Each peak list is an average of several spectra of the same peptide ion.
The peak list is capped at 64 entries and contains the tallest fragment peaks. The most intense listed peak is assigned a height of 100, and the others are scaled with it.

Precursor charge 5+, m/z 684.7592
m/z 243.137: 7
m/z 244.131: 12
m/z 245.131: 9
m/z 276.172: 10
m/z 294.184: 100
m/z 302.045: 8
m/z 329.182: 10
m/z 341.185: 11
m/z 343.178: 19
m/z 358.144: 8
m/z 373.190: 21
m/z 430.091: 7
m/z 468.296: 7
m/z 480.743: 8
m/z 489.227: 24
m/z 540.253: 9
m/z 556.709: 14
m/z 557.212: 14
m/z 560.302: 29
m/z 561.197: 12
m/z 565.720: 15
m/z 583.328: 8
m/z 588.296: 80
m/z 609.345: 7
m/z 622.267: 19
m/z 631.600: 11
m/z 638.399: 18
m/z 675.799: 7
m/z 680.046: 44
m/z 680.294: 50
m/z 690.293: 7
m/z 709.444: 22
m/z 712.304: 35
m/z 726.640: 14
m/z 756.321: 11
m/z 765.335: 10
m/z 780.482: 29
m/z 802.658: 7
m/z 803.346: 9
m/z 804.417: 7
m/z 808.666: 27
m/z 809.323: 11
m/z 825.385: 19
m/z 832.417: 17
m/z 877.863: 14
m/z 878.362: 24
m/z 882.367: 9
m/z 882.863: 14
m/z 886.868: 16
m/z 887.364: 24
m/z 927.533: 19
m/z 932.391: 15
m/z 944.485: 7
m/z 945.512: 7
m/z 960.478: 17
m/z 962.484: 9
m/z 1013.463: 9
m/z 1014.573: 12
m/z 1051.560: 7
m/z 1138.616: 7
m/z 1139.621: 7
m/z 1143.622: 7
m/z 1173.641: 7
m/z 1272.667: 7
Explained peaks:
468.296  y4+
638.399  y6+ +GL
709.444  y7+ +A
780.482  y8+ +A
927.533  y9+ +F
1014.573  y10+ +S
1143.622  y11+ +E
1272.667  y12+ +E
1173.641  y22++
489.227  b4+
588.296  b5+ +V
343.178  b6++ +P
832.417  b7+ +F
944.485  b17++
560.302  a5+
804.417  a7+
Best hit: SRMNVPFQ[Deamidated]LADSALDKLFLEESFAAGLHALK
Match confidence: 98%
Formula: C155H243N39O46S; Theoretical neutral mass: 3418.7595 Da; Intensity explained: 29%; Bonds covered: 14 of 30; Protein's organism: Escherichia coli

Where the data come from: The sample originates from Escherichia coli. Tandem mass spectra were obtained by HCD.